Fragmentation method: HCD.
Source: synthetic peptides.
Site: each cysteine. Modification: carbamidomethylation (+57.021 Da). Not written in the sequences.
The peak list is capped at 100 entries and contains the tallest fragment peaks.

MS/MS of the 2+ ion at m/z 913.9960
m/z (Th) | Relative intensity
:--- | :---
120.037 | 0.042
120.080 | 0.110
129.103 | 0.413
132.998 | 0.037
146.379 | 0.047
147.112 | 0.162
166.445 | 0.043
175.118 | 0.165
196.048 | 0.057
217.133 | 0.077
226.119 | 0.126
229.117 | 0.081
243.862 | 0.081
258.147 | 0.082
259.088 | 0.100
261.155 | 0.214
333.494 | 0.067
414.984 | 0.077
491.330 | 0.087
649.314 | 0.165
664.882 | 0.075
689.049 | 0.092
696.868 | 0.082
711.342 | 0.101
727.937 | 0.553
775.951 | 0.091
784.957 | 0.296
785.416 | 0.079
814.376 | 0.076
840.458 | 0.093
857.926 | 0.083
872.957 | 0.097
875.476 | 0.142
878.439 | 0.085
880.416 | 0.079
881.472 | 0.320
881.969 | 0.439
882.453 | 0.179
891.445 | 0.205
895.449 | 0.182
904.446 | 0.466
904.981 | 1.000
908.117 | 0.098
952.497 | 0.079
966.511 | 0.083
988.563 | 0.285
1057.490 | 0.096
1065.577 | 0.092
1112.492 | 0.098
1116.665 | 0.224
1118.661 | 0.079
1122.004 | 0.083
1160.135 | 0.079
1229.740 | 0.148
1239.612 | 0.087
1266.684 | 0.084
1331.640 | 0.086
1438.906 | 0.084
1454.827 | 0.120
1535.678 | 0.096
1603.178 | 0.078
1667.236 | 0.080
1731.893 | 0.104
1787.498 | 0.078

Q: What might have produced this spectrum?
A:
1. EENPQLKLLLTATDGGK [secure]

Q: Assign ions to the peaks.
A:
129.103  y1-H2O
147.112  y1
259.088  b2
261.155  y3
649.314  y7
711.342  b6
727.937  y14++
775.951  y15-H2O++
784.957  y15++
840.458  y16-H2O++
875.476  y9
904.981  prec-H2O++
952.497  b8
988.563  y10
1065.577  b9
1116.665  y11
1229.740  y12

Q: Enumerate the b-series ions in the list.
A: b2, b6, b8 and b9.

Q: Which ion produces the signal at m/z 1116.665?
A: The ion at m/z 1116.665 is y11, corresponding to the last 11 residues (KLLLTATDGGK), charge 1+.

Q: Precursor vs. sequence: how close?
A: Since the calculated m/z is 913.9965, the error works out to -0.6 ppm.

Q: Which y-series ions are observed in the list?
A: y1, y3, y7, y9, y10, y11, y12, y14 and y15.